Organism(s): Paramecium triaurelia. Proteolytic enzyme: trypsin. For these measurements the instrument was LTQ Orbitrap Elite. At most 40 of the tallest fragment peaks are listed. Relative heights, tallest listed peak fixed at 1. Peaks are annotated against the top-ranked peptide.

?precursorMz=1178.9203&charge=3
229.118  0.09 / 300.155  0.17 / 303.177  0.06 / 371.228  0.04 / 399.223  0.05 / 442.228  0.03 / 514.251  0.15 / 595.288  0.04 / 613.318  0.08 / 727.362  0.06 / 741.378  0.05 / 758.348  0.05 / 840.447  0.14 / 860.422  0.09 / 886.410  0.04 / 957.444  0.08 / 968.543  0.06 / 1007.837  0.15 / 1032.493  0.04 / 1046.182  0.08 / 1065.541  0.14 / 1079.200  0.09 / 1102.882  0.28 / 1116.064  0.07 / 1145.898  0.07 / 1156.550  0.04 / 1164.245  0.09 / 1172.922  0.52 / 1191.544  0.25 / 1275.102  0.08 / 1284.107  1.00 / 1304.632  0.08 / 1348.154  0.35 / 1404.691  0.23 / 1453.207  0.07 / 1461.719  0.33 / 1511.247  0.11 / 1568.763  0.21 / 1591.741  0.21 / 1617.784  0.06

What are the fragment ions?
303.18  y2
595.29  y4
758.35  y5
886.41  y6
957.44  y7
1191.54  y9
1304.63  y10
1591.74  y13
860.42  y14^2
1032.49  y17^2
1156.55  y19^2
1284.11  y22^2
1348.15  y23^2
1404.69  y24^2
1461.72  y25^2
1511.25  y26^2
1568.76  y27^2
1079.20  y28^3
1102.88  y29^3
1145.90  y30^3
229.12  b2
300.16  b3
399.22  b4
514.25  b5
613.32  b6
727.36  b7
840.45  b8
968.54  b9
1065.54  b20^2
1116.06  b21^2
1275.10  y22-H2O^2
1453.21  y25-NH3^2
371.23  a4
1172.92  parent-H2O^3
442.23  DVNL internal

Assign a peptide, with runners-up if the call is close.
VEAVDVNLKPASTFTNEKGETISFAQYYEQR - almost certain, 99%